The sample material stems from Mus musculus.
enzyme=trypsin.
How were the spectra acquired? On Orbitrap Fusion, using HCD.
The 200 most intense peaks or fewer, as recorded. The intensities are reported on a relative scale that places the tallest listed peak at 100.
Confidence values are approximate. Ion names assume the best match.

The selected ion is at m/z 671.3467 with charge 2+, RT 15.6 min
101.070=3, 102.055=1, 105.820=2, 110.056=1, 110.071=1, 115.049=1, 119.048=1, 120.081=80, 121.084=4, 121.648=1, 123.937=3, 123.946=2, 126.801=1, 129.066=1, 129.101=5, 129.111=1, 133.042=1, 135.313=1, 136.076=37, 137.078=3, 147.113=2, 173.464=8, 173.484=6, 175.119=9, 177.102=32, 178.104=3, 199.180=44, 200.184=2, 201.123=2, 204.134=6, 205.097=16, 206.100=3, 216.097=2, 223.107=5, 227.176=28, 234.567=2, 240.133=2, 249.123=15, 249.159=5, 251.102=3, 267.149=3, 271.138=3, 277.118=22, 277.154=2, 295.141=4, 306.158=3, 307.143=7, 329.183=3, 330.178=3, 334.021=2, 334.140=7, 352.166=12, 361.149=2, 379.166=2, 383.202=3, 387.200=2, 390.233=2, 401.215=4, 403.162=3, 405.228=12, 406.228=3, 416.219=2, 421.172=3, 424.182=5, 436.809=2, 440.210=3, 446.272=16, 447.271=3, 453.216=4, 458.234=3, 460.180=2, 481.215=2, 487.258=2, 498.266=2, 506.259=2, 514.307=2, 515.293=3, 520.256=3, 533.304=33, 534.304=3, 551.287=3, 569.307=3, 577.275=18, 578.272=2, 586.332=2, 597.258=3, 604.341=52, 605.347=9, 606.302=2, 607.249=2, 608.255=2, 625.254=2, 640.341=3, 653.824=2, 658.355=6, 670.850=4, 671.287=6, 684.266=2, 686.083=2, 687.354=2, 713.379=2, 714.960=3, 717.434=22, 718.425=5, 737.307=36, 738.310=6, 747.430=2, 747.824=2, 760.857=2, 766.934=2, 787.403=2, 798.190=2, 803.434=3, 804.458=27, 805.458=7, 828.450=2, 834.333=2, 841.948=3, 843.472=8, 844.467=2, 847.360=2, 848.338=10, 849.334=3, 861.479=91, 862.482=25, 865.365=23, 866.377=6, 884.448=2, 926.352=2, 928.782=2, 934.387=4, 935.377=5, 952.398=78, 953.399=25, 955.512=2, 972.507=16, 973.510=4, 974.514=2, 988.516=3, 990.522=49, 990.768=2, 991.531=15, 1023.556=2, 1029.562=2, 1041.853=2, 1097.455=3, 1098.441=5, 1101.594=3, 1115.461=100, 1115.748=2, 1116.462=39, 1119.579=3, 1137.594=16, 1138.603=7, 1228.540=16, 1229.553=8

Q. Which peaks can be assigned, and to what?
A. 102.055 Imm-E, 120.081 Imm-F, 121.084 Imm-F 13C, 129.101 y1-H2O, 147.113 y1, 177.102 a2, 178.104 a2 13C, 201.123 int SI, 204.134 y2, 205.097 b2, 206.100 b2 13C, 249.123 int FE-CO, 277.118 int FE, 329.183 int GSIA, 330.178 int SK(gg), 334.140 int FEG, 352.166 b3, 383.202 int ASK(gg)-H2O, 387.200 int SK(gg)G, 401.215 int ASK(gg), 421.172 int FEGS, 446.272 y3, 447.271 y3 13C, 458.234 int ASK(gg)G, 515.293 y4-H2O, 533.304 y4, 534.304 y4 13C, 586.332 y5-H2O, 604.341 y5, 605.347 y5 13C, 607.249 b6-H2O, 804.458 y7, 805.458 y7 13C, 843.472 y8-H2O, 861.479 y8, 862.482 y8 13C, 972.507 y9-H2O, 973.510 y9-H2O 13C, 974.514 y9-H2O 13C2, 990.522 y9, 991.531 y9 13C, 1119.579 y10-H2O, 1137.594 y10, 1138.603 y10 13C

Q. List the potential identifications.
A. GFFEGSIASK(gg)GK
ID confidence: firm, 99%
Probably co-isolated: ILYSQC(cam)GDVMR/2 at m/z 671.32, with 175.119 y1, 227.176 b2, 306.158 y2, 405.228 y3, 520.256 y4, 577.275 y5, 737.307 y6, 865.365 y7, 952.398 y8, 1115.461 y9, 1228.540 y10